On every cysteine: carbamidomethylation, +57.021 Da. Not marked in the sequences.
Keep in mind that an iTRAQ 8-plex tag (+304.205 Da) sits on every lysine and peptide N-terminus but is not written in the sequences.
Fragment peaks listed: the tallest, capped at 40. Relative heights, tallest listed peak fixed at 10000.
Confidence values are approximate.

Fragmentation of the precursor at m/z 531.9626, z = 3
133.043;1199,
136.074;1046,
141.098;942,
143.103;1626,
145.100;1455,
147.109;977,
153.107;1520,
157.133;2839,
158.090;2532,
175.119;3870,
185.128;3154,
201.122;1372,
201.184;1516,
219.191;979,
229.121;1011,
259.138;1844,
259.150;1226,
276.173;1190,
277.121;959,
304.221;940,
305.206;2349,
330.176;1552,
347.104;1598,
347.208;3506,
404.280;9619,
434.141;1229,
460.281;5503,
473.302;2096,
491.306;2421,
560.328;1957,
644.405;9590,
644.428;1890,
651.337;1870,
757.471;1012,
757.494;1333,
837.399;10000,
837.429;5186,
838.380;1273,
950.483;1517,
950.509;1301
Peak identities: 175.119: y1 | 276.173: y2 | 347.208: y3 | 460.281: y4 | 644.405: y6 | 757.494: y7 | 404.280: b1 | 491.306: b2 | 651.337: b3 | 837.399: b5 | 950.483: b6 | 158.090: y1-NH3 | 259.138: y2-NH3 | 330.176: y3-NH3 | 473.302: b2-H2O | 157.133: int. LA-CO | 185.128: int. LA | 201.122: int. DI-CO | 229.121: int. DI | 347.104: int. CAD | 133.043: immonium C(cam) | 305.206: whole tag
Likeliest peptide: VSCADILALATR
Probability: 99%
Theoretical neutral mass: 1592.8863 Da
Mass error: -12.7 ppm
Intensity explained: 73%
Bond coverage: 9 of 11
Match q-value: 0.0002
Neutral mass: 1592.866 Da
Residues whose order the peaks leave open: A4-D5, L7-A8

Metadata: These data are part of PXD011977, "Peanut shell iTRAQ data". The sample derives from Arachis hypogaea. The sample: run type: fraction series; material: shell; extract: high-pH reversed-phase peptide fraction; itraq channels: mixed treatment conditions. The proteins had been digested by trypsin. Which instrument? TripleTOF 5600.